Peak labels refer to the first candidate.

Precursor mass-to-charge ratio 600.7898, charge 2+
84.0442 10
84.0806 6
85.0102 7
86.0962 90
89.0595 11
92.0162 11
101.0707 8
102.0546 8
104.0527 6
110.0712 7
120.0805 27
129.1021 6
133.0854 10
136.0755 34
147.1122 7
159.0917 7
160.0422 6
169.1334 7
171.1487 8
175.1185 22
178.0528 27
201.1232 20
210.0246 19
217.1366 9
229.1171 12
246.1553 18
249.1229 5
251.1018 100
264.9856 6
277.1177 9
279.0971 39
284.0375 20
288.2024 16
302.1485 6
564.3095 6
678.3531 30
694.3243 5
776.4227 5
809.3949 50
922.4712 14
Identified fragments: {"175.12": "y1", "288.20": "y2", "564.31": "y4", "678.35": "y5", "809.39": "y6", "922.47": "y7", "279.10": "b2", "251.10": "a2", "249.12": "internal FE-CO", "277.12": "internal FE", "84.04": "Imm-E-H2O", "86.10": "Imm-L/I", "102.05": "Imm-E", "104.05": "Imm-M", "120.08": "Imm-F", "136.08": "Imm-Y"}
Matches:
1) DYIMNFEIR (confidence 99%)
Modifications: none; Precursor mass error: +0.5 ppm; Matched intensity: 65%; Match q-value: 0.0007; Source protein: WD repeat-containing protein 35 (Wdr35, Q8BND3); Species: Mus musculus; Residues whose order the peaks leave open: D1-Y2, F6-E7

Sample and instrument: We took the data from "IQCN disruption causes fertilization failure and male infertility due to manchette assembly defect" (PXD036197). Organism of origin: Mus musculus. The study examines how loss of the IQ-motif protein IQCN causes sperm head defects and fertilization failure. Calmodulin was immunoprecipitated from testes of wild-type and Iqcn knockout mice (two per group) and co-precipitated proteins were quantified label-free by LC-MS to find calmodulin-binding proteins altered by IQCN loss. Conditions of this sample: strain: C57BL/6J; material: testis; time: 8 weeks of age; extract: calmodulin immunoprecipitation eluate. Digested with trypsin. Instrument of acquisition: Q Exactive HF. These are deconvoluted peaks, so an ion of higher charge, the precursor included, can appear at its 1+ m/z.